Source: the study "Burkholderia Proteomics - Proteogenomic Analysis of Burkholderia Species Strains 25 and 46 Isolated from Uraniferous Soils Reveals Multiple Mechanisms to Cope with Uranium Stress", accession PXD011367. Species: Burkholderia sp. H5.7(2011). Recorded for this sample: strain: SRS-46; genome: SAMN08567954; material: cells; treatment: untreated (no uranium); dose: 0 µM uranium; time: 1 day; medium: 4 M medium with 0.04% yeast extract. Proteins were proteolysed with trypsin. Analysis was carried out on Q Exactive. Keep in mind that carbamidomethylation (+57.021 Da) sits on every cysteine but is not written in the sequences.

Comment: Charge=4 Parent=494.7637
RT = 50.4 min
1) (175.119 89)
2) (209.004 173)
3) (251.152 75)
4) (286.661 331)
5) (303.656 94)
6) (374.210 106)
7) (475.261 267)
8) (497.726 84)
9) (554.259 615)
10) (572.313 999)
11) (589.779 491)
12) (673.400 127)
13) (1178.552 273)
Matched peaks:
- 572.313: y5
- 554.259: b10 2+
- 589.779: b11 2+
- 286.661: y5 2+
- 1178.552: b11
- 475.261: y4
- 374.210: y3
- 175.119: y1
- 251.152: b2
Top candidate: LHFLHATGDDALIPTAQR, very likely, 90%
Mods: none; Formula: C88H138N26O26; Explained intensity: 87%; Cleavages seen: 7 of 17; Order not shown by the fragments: L1-H2, F3-D10, A16-Q17